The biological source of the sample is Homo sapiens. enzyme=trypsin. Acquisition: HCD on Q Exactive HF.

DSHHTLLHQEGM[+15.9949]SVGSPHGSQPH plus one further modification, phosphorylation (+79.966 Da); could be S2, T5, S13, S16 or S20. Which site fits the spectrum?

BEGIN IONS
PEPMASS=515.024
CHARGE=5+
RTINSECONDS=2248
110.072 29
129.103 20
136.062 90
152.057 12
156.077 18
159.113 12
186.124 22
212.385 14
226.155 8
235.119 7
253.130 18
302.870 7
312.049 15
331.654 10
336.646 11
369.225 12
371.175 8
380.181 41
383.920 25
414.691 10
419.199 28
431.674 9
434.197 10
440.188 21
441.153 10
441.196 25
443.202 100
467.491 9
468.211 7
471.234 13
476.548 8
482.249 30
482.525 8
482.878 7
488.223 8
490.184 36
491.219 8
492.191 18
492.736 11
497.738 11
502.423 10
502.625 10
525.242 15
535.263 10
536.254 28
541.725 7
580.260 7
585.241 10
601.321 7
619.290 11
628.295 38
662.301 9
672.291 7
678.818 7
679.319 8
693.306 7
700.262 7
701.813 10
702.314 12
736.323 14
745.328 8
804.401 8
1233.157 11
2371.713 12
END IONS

y9^2+ at 492.191, y10^2+ at 541.725 and b13^2+ at 745.328: consistent with S16, not with S13. Evidence: y6^2+ at 331.654, y7^2+ at 380.181 and y5 at 525.242. Fits S16. Does not fit S20. Compatible with b11^3+ at 419.199, y9^2+ at 492.191 and b11^2+ at 628.295: S16. Not compatible: T5. The site of modification is S16; the peptide is DSHHTLLHQEGM[+15.9949]SVGS[+79.9663]PHGSQPH.

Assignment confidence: almost certain, 99%
Fragment annotation: y9-H3PO4^2+ (443.202), y7^2+ (380.181), b11^2+ (628.295), immonium H (110.072), y11-H3PO4^2+ (536.254), b11^3+ (419.199), y9^2+ (492.191), y2 (253.130), y1 (156.077), y5 (525.242), b13-H2O^2+ (736.323), b8^2+ (471.234), b12^2+ isotope (702.314), b11-H2O^2+ (619.290), y10-H3PO4^2+ (492.736), y11^2+ (585.241), b12^2+ (701.813), y8-H3PO4^2+ (414.691), y6^2+ (331.654), b9^2+ (535.263), y6 (662.301), b7 (804.401), b13^2+ (745.328), y7-H2O^2+ (371.175), y2-H2O (235.119), y10^2+ (541.725), b12-NH3^2+ (693.306)